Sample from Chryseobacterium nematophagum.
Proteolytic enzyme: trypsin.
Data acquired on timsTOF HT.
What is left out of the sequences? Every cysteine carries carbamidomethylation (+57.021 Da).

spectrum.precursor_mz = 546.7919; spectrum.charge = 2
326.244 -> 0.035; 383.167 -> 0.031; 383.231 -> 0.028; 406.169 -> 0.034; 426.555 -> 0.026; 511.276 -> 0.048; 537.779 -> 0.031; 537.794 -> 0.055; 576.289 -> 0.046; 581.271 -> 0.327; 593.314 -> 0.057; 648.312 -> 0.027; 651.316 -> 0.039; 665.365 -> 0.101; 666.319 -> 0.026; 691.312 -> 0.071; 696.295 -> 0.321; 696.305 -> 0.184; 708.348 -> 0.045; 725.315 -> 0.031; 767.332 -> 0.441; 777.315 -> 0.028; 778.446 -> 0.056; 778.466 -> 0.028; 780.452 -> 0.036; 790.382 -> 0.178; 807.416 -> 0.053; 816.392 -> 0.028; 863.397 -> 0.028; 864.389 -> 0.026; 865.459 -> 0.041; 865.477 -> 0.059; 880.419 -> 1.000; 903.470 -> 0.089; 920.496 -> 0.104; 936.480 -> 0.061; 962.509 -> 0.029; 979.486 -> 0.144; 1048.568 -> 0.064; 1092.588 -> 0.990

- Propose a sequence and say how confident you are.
  1. IVLADYQDR: 0.99

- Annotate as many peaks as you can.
  b3 326.244, precursor-H2O^2 537.779, y4 581.271, y5 696.295, y6 767.332, y7-NH3 863.397, y7 880.419, y8 979.486